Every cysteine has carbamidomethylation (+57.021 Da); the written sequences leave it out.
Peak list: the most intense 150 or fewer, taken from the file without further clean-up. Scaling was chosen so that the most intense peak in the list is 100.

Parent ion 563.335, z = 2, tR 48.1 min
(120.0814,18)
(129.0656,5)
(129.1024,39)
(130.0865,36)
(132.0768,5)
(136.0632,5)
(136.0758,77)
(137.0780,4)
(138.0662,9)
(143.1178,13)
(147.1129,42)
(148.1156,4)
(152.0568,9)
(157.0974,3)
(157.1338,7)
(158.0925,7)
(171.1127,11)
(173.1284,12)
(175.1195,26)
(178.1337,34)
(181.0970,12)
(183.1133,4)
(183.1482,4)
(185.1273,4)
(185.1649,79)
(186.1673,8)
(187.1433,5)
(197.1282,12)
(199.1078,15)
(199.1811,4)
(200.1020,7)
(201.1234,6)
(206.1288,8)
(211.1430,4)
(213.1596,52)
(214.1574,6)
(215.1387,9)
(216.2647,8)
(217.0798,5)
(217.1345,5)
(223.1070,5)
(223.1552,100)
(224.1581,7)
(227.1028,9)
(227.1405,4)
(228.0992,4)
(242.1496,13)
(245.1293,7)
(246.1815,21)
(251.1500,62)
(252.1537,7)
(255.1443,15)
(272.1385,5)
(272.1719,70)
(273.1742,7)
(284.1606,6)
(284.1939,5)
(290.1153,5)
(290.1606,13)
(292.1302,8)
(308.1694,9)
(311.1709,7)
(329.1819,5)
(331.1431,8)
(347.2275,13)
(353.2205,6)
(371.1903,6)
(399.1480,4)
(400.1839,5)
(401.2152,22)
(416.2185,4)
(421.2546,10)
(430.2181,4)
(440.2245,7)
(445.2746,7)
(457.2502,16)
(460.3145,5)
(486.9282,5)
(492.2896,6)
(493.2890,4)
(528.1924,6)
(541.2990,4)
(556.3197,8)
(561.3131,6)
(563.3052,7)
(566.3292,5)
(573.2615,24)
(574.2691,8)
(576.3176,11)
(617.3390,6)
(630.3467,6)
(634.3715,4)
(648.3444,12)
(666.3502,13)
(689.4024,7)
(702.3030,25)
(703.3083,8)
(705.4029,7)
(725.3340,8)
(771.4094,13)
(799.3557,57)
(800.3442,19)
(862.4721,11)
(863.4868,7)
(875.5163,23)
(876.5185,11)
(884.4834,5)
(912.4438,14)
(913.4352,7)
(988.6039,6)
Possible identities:
  HLGLASSLTVK | 99%
Elemental formula: C50H88N14O15
Calculated mass: 1124.6554 Da
Cleavages seen: 10 of 10
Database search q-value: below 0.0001
Measured neutral mass: 1124.655 Da
Peak labels:
* 129.10 = y1-H2O
* 130.09 = y1-NH3
* 147.11 = y1
* 148.12 = y1 13C
* 223.16 = a2
* 224.16 = a2 13C
* 242.15 = int(GLA)
* 246.18 = y2
* 251.15 = b2
* 252.15 = b2 13C
* 284.19 = int(LGL)
* 290.16 = b6(2+)
* 308.17 = b3
* 329.18 = int(GLAS)
* 347.23 = y3
* 421.25 = b4
* 460.31 = y4
* 492.29 = b5
* 561.31 = b6-H2O
* 617.34 = y6-NH3
* 634.37 = y6
* 648.34 = b7-H2O
* 666.35 = b7
* 705.40 = y7
* 862.47 = b9-H2O
* 875.52 = y9
* 876.52 = y9 13C
* 988.60 = y10
Another precursor seems to contribute: IVLPEGDEPR (2+), giving y1 175.12, b2 213.16, y2 272.17, y3 401.22, y5 573.26, y6 702.30, y7 799.36, y8 912.44

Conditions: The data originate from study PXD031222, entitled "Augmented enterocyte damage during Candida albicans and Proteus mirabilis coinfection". The study covers Candida albicans and Proteus mirabilis HI4320. Sample conditions: strain: HI4320; medium: KBM cell culture medium; treatment: none (unconditioned medium); time: 5 h. The proteins had been digested by trypsin. Tandem mass spectra were obtained on Q Exactive HF.